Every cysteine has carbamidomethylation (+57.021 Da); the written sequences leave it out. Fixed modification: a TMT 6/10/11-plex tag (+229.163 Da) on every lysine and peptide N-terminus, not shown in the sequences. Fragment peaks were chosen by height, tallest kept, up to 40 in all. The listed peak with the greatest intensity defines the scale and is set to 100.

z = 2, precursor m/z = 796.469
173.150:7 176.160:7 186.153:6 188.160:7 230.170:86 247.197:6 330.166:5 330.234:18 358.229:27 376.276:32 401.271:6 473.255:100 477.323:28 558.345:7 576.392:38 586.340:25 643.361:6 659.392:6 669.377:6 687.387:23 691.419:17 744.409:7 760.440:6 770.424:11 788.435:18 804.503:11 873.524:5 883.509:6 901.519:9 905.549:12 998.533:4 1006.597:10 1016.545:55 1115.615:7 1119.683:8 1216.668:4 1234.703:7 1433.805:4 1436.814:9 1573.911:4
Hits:
1. QDLTTLDVTK: 99%
PTMs: only the fixed ones; Theoretical neutral mass: 1590.9234 Da; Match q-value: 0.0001; Neutral mass: 1590.923 Da
Peak annotations: 230.170 [tag ion], 330.166 [int DLT], 330.234 [a1], 358.229 [b1], 376.276 [y1], 473.255 [b2], 477.323 [y2], 558.345 [a3], 576.392 [y3], 586.340 [b3], 659.392 [a4], 669.377 [b4-H2O], 687.387 [b4], 691.419 [y4], 760.440 [a5], 770.424 [b5-H2O], 788.435 [b5], 804.503 [y5], 873.524 [a6], 883.509 [b6-H2O], 901.519 [b6], 905.549 [y6], 998.533 [b7-H2O], 1006.597 [y7], 1016.545 [b7], 1115.615 [b8], 1119.683 [y8], 1216.668 [b9], 1234.703 [y9]

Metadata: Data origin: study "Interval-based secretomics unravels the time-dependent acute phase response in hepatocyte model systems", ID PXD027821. The sample was prepared from Homo sapiens. Experimental condition: material: secretome (cell culture supernatant). The peptides result from digestion with trypsin. The instrument was Q Exactive.